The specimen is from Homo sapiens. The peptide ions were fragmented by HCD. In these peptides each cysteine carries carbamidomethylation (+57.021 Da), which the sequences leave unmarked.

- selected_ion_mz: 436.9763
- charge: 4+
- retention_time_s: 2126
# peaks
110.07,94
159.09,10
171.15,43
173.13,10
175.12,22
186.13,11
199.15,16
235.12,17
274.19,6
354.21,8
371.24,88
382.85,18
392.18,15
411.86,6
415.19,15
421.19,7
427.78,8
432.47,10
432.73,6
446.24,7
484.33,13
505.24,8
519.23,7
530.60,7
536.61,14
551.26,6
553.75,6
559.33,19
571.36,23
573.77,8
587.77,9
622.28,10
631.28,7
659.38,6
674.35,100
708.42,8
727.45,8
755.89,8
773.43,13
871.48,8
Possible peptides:
1. HPTNTHWYHSLPVR	99%
Modified residues: none; Chemical formula: C80H113N25O20; Precursor error: +9.6 ppm; Intensity explained: 58%; Protein's organism: Homo sapiens; Measured neutral mass: 1743.876 Da; Residues whose order the peaks leave open: T3-T5, H6-W7
What each peak is:
  110.07 imm. H
  159.09 imm. W
  175.12 y1
  186.13 y3^2+
  235.12 b2
  274.19 y2
  354.21 y3-NH3
  371.24 y3
  392.18 b9^3+
  421.19 b10^3+
  432.47 precursor-H2O^4+
  432.73 precursor-H2O^4+ 13C
  484.33 y4
  519.23 b8^2+
  536.61 y13^3+
  551.26 b5
  571.36 y5
  587.77 b9^2+
  622.28 b10-H2O^2+
  631.28 b10^2+
  708.42 y6
  755.89 y12^2+
  871.48 y7